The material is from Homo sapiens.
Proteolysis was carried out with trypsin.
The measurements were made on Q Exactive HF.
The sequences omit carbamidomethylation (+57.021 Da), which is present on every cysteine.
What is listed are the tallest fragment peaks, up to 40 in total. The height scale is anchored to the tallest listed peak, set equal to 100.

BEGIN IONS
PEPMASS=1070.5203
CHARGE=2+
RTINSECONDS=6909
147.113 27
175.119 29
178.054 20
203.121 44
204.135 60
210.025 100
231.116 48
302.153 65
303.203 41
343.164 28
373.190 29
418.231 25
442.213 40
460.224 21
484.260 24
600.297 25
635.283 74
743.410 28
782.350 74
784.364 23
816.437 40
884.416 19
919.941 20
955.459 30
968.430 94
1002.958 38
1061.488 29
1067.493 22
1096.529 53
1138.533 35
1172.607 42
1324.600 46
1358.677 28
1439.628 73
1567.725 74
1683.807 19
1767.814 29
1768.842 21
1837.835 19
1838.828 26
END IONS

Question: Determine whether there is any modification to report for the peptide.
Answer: No.

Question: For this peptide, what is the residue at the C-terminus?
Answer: It is lysine (K).

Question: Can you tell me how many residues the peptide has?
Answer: 20 amino acid residues.

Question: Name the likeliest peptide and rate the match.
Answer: MVAASIKDGEAVWFGCDVGK
How sure: probable
Other candidates: none in contention

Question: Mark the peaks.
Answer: 147.113 y1; 203.121 a2; 204.135 y2; 231.116 b2; 302.153 b3; 303.203 y3; 373.190 b4; 418.231 y4; 442.213 b5-H2O; 460.224 b5; 635.283 y6; 782.350 y7; 784.364 y14²⁺; 816.437 b8; 884.416 y16²⁺; 919.941 y17²⁺; 955.459 y18²⁺; 968.430 y8; 1067.493 y9; 1138.533 y10; 1172.607 b12; 1324.600 y12; 1358.677 b13; 1439.628 y13; 1567.725 y14; 1837.835 b17; 1838.828 b17 M+1

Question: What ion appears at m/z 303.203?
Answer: Peak m/z 303.203 -> y3: the last 3 residues (VGK), charge 1+.

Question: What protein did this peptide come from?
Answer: Bleomycin hydrolase (BLMH, Q13867), residues 311 to 330.